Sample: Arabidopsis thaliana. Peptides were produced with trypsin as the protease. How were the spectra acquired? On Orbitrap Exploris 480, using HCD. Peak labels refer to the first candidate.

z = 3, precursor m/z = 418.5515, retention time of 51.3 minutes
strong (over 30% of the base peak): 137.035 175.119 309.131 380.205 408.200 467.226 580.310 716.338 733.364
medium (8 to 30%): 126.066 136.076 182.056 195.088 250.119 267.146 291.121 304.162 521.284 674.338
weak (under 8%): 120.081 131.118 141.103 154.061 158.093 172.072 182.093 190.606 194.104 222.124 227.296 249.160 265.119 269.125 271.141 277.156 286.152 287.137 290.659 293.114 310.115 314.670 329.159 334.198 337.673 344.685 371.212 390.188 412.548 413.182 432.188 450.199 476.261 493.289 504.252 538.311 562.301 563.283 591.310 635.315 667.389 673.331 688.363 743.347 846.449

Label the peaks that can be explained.
imm Y 136.08, y1-NH3 158.09, GN internal 172.07, y1 175.12, b2 195.09, LY-CO internal 249.16, YE-CO internal 265.12, LH[+15.9949] internal 267.15, GNV internal 271.14, LY internal 277.16, y2-H2O 286.15, y2-NH3 287.14, y4 2+ 290.66, b3-H2O 291.12, YE internal 293.11, y2 304.16, b3 309.13, b6-NH3 2+ 329.16, b6 2+ 337.67, a4 380.21, b4-H2O 390.19, b4 408.20, precursor-H2O 3+ 412.55, y3-NH3 450.20, y3 467.23, a5 493.29, b5-NH3 504.25, b5 521.28, y4-H2O 562.30, y4-NH3 563.28, y4 580.31, b6 674.34, y5-NH3 716.34, y5 733.36, y6 846.45

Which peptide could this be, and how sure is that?
HGNVLH[+15.9949]LYER, probability 0.90

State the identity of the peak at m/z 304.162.
The peak at m/z 304.162 is y2: the last 2 residues (ER), charge 1+.